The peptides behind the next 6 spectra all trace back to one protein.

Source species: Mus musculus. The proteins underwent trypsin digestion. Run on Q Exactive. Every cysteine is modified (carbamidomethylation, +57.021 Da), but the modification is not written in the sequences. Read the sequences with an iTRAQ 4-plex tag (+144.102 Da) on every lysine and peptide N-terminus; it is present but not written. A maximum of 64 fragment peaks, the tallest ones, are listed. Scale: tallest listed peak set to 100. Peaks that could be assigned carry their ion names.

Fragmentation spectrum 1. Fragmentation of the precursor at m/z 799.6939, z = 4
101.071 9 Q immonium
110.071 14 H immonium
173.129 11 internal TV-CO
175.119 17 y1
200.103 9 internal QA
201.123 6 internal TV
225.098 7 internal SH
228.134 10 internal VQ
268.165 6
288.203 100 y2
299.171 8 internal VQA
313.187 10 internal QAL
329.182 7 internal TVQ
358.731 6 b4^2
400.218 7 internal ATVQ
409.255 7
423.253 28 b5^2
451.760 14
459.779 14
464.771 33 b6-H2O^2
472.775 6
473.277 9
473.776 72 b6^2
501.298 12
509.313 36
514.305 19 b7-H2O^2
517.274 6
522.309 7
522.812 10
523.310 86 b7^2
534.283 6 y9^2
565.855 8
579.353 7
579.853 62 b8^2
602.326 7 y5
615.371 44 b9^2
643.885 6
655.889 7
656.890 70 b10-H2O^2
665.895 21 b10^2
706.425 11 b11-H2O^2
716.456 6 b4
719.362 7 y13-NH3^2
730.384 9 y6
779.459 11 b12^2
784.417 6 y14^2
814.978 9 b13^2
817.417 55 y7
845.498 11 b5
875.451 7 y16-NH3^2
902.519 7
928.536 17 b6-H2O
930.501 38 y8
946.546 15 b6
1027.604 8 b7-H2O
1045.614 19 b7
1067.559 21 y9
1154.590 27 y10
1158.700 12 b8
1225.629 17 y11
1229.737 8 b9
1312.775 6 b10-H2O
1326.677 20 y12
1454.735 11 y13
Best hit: LGKEETVLATVQALQTASHLSQQADLR
Estimated confidence: secure, 99%
Other possibilities: n/a

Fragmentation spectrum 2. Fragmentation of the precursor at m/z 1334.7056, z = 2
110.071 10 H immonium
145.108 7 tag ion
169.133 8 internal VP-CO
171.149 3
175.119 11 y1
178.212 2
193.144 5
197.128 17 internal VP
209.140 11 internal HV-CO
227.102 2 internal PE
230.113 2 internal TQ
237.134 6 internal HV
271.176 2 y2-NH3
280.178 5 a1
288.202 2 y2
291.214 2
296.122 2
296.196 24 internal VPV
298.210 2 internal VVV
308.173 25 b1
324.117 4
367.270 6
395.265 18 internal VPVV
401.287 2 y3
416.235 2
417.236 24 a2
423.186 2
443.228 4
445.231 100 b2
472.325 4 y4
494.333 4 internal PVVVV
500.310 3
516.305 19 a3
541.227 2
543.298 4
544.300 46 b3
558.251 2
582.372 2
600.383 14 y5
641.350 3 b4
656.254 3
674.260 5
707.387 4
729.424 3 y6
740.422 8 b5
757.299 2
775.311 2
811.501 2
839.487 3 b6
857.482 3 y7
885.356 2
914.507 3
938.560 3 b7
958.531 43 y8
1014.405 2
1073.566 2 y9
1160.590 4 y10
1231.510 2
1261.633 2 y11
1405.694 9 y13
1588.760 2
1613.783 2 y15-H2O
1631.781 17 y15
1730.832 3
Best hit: YHVPVVVVPEGSTSDTQEQAILR
Estimated confidence: secure, 99%
Other possibilities: n/a

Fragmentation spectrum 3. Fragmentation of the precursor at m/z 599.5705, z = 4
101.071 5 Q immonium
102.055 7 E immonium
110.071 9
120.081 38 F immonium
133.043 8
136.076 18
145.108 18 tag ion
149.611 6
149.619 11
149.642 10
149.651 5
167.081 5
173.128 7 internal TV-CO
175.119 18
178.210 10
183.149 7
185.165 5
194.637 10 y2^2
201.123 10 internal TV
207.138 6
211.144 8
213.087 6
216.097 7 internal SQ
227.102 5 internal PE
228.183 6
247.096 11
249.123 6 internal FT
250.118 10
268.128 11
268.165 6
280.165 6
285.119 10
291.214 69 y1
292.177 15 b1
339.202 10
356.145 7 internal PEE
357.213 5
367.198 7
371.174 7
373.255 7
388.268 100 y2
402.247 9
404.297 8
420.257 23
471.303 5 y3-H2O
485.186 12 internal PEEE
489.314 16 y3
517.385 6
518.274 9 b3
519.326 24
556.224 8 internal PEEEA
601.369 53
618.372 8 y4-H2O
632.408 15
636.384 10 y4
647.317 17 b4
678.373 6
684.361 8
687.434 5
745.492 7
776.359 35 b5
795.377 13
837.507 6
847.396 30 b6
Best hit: FPEEEAPSTVLSQSLFTPK
Estimated confidence: secure, 99%
Other possibilities: n/a

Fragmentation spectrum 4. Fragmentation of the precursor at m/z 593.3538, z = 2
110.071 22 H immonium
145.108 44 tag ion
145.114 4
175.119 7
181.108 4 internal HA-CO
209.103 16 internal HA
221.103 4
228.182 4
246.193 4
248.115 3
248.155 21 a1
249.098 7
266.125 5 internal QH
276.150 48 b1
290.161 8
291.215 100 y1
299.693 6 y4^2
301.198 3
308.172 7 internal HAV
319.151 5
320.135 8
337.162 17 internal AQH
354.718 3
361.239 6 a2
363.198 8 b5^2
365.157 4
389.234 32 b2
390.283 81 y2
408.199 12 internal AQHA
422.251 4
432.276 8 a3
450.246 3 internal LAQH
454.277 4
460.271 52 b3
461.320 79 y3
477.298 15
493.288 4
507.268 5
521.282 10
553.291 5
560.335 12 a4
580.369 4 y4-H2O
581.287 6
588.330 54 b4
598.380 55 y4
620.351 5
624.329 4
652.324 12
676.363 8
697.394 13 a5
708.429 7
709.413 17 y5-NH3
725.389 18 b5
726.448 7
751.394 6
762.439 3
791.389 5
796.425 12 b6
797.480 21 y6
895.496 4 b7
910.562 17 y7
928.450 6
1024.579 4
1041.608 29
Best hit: MLAQHAVK
Estimated confidence: secure, 99%
Other possibilities: n/a

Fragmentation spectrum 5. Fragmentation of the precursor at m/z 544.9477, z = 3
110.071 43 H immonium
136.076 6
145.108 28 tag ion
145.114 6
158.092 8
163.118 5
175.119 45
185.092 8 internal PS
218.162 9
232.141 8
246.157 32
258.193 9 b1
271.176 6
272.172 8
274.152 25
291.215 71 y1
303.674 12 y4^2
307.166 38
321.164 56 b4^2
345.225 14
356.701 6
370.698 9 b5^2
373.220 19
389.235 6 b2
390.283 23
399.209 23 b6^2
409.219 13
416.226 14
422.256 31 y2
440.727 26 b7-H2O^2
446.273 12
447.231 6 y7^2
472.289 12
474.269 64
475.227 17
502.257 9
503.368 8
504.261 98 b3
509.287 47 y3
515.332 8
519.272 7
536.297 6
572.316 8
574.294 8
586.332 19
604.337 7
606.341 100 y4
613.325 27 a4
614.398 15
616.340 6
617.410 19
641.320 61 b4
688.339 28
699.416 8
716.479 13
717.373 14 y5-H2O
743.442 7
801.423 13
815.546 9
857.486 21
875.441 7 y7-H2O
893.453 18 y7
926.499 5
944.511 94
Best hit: LMDHVGTEPSMK
Estimated confidence: secure, 99%
Other possibilities: n/a

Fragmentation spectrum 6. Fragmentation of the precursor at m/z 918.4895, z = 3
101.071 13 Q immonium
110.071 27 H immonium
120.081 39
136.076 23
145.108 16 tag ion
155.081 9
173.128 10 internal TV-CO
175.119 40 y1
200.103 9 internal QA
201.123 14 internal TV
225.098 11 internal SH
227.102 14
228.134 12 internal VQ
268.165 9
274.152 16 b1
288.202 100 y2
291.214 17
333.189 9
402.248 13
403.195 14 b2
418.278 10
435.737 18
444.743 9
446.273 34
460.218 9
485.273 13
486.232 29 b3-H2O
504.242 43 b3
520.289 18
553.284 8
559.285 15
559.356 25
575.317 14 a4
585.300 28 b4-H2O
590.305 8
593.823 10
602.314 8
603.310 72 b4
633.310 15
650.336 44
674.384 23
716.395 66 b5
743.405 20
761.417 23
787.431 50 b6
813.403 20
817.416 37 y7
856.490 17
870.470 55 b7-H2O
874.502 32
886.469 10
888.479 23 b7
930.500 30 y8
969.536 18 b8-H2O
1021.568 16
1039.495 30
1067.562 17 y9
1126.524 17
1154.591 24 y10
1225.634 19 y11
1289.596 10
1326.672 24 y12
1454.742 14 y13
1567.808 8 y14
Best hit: EETVLATVQALQTASHLSQQADLR
Estimated confidence: secure, 99%
Other possibilities: n/a

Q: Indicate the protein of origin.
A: Dolichyl-diphosphooligosaccharide--protein glycosyltransferase subunit 2 (Rpn2, Q9DBG6).

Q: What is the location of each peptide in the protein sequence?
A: LGKEETVLATVQALQTASHLSQQADLR (152-178), EETVLATVQALQTASHLSQQADLR (155-178), LMDHVGTEPSMK (218-229), YHVPVVVVPEGSTSDTQEQAILR (267-289), FPEEEAPSTVLSQSLFTPK (505-523), MLAQHAVK (620-627).

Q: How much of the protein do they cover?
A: The covered part amounts to 89 of 631 residues (14%).